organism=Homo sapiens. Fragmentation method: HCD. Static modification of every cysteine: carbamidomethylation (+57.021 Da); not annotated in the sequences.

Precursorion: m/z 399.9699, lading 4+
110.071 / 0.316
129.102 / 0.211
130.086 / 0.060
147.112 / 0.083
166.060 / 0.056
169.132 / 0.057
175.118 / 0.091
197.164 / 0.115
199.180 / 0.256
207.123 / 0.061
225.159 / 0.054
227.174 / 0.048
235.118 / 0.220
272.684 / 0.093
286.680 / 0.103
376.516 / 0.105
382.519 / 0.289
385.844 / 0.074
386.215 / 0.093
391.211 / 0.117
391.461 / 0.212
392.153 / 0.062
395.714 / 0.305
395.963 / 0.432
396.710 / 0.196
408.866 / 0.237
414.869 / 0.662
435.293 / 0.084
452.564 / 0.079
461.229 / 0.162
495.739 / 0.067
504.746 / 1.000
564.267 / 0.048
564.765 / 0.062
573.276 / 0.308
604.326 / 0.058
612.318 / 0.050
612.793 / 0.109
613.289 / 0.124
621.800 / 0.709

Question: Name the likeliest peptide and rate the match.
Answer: KLLPHSEYSRPNR
Certainty: 99%

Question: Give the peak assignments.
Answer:
  504.75 y8++
  621.80 y10++
  414.87 y10+++
  395.96 precursor-NH3++++ isotope
  110.07 imm. H
  573.28 y9++
  395.71 precursor-NH3++++
  382.52 y9+++
  199.18 internal-LL-CO
  235.12 internal-PH
  396.71 y6++
  461.23 y7++
  613.29 y10-NH3++
  612.79 y10-H2O++
  286.68 b5-NH3++
  386.22 y3+
  175.12 y1+
  435.29 b4-NH3+
  452.56 y11+++
  495.74 y8-H2O++
  564.77 y9-NH3++
  207.12 internal-PH-CO
  169.13 b3-H2O++
  225.16 b2-NH3+
  612.32 y5-NH3+
  227.17 internal-LL
  564.27 y9-H2O++

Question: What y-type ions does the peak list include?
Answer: y1, y3, y6, y7, y8, y9, y10 and y11.

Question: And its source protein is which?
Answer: WD repeat-containing protein 20 (WDR20, Q8TBZ3), residues 25 to 37.